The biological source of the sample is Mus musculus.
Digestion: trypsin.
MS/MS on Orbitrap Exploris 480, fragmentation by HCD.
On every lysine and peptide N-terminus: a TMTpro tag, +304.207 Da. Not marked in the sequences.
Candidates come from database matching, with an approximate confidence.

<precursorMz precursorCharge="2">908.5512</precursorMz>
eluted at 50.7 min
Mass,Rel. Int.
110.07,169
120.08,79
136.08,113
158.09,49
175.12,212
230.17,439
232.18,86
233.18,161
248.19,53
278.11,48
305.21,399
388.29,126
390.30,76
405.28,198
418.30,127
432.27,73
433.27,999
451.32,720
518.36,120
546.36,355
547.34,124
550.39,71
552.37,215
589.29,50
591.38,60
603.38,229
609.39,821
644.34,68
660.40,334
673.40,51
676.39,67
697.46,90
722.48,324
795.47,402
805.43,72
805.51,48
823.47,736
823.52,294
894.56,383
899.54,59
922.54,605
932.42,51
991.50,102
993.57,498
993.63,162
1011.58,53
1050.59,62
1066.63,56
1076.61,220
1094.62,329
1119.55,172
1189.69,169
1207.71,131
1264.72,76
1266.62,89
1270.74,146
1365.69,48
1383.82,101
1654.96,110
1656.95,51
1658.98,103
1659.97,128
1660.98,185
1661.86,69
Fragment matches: 433.27: b1, 609.39: y3, 823.47: b5, 451.32: y1, 922.54: b6, 993.57: b7, 795.47: a5, 305.21: cleaved tag, 894.56: y6, 546.36: b2, 660.40: b4, 1094.62: b8, 722.48: y4, 823.52: y5, 603.38: b3, 1076.61: b8-H2O, 552.37: y2, 405.28: a1, 1189.69: b9-H2O, 993.63: y7, 1270.74: y10, 1207.71: b9, 518.36: a2, 136.08: immonium Y, 1383.82: y11, 1264.72: b10, 591.38: y3-H2O, 899.54: p-H2O^2+, 1066.63: a8, 805.51: y5-H2O, 278.11: int(GGY)
Possible sequences: {"QLGGYVATIGTK": 0.99}
Modified residues: only the fixed ones
Elemental formula: C70[13C]14H140N16[15N]4O23
Theoretical neutral mass: 1815.0751 Da
Error: +7.0 ppm
Matched intensity: 73%
Cleavages seen: 11 of 11
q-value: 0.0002
Species: Mus musculus